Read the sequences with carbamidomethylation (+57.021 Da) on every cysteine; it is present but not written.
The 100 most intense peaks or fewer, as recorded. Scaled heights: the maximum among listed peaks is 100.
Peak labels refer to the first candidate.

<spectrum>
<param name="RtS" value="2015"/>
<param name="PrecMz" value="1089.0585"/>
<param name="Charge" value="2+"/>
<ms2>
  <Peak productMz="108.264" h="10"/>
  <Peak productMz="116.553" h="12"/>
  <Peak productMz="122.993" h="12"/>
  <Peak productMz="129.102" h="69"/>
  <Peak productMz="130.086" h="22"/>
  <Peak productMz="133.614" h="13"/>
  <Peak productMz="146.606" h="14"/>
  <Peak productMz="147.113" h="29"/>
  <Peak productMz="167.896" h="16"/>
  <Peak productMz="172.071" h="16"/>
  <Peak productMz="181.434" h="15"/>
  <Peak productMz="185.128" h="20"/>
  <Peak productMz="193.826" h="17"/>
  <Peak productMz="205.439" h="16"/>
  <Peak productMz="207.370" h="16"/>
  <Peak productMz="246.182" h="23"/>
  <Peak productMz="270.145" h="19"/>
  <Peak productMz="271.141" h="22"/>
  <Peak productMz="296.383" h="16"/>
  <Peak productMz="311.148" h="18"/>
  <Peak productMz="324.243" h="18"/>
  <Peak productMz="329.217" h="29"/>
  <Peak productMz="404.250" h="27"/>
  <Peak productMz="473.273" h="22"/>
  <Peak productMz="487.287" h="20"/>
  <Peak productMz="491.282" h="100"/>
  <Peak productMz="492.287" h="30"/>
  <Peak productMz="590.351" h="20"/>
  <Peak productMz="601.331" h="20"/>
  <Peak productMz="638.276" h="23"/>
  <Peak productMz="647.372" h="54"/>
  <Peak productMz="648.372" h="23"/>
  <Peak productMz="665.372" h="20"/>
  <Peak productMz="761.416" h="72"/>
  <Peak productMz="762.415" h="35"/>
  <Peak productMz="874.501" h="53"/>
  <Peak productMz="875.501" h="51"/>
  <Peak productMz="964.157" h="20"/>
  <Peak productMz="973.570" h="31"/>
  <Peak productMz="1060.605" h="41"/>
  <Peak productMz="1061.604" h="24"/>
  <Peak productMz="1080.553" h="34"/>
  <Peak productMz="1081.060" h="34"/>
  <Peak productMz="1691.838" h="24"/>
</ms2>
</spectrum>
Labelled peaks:
| m/z | ion |
|---|---|
| 147.113 | y1 |
| 246.182 | y2 |
| 404.250 | y4 |
| 491.282 | y5 |
| 590.351 | y6 |
| 647.372 | y7 |
| 761.416 | y8 |
| 874.501 | y9 |
| 973.570 | y10 |
| 487.287 | y10^2+ |
| 1060.605 | y11 |
| 329.217 | b3 |
| 129.102 | y1-18 |
| 130.086 | y1-17 |
| 473.273 | y5-18 |
| 1080.553 | parent-17^2+ |
| 172.071 | int NG |
| 271.141 | int NGV |
| 492.287 | y5 M+1 |
| 648.372 | y7 M+1 |
| 762.415 | y8 M+1 |
| 875.501 | y9 M+1 |
| 1061.604 | y11 M+1 |
| 1081.060 | parent-17^2+ M+1 |
Putative peptide: KVTATNCNDLSVINGVSGTVK (strong, 90%)
Modified residues: only the fixed ones | Elemental formula: C90H157N27O33S | Mass error: -6.1 ppm | Matched intensity: 72% | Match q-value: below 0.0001 | From protein: Peptidase (PIOMA14_II_0413, A0A0S3UN39) | Order not shown by the fragments: K1-T3, A4-L10, G18-T19

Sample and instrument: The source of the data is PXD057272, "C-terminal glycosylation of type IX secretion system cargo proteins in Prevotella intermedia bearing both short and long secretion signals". The sample derives from Prevotella intermedia ATCC 25611 = DSM 20706. Sample details: strain: ATCC 25611; medium: brain-heart infusion and tryptic soy broth with hemin, vitamin K and cysteine; time: 24 h growth. The protease used was trypsin. MS instrument: Orbitrap Fusion Lumos.